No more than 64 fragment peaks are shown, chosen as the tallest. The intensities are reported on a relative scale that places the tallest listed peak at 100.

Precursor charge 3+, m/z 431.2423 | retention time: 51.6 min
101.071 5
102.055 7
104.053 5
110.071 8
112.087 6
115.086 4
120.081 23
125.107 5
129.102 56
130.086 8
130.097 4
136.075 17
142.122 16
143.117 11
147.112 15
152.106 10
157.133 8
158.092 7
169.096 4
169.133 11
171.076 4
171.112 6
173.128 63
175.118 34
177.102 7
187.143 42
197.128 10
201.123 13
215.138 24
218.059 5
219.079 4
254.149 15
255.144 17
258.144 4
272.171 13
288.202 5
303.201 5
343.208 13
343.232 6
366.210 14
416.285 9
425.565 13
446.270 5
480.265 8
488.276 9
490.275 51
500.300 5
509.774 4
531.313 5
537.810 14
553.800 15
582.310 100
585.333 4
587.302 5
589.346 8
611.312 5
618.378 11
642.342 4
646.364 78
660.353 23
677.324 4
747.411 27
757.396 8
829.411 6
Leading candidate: KGFIDRETGLR
Certainty: firm
Neutral mass: 1290.705 Da
Marked peaks:
ion	m/z
y10^2	582.31
y1	175.12
imm. F	120.08
y9^2	553.80
y6^2	366.21
precursor-NH3^3	425.57
y8^2	480.27
y1-NH3	158.09
imm. E	102.06
imm. R-NH3	112.09
b7-NH3	829.41
y2	288.20
b4	446.27
b2-NH3	169.10

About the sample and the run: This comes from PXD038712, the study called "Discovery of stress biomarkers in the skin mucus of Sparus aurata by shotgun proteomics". The specimen is from Sparus aurata. Sample details: material: skin mucus; treatment: hypoxia. Digest: trypsin. Spectra were acquired on Q Exactive.